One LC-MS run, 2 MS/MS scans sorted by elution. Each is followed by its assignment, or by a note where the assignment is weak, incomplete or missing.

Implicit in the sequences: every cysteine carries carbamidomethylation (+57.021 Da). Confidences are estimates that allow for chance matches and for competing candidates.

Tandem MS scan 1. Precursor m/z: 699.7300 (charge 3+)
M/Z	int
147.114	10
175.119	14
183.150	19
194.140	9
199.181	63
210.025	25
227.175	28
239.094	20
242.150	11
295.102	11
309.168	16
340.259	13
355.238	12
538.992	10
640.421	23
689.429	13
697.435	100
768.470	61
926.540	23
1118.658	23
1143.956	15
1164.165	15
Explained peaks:
- y1, 175.12
- a2, 199.18
- b2, 227.18
- y7, 697.44
- y8, 768.47
- y10, 926.54
- y12-H2O, 1118.66
Call: LIFSLEEEPLGTAGPLALAR
How sure: 0.90
Runners-up: n/a
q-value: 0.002
Order taken from the database: F3-L10, G11-T12, G14-A19

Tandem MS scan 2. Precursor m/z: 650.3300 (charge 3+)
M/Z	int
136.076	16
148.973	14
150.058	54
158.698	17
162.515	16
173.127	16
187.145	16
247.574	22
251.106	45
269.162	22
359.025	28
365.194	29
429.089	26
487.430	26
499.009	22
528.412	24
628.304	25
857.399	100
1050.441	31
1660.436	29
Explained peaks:
- y1, 150.06
- y2, 251.11
- b8, 857.40
Call: ALKEADNDIVNAIMSLTM
How sure: 0.60
Runners-up: n/a

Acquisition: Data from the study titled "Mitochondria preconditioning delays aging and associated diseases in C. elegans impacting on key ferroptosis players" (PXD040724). Sampled organism(s): Caenorhabditis elegans. Experimental condition: material: whole worms; extract: tryptic digest of worm lysate. Cleavage enzyme: trypsin. The instrument was Q Exactive.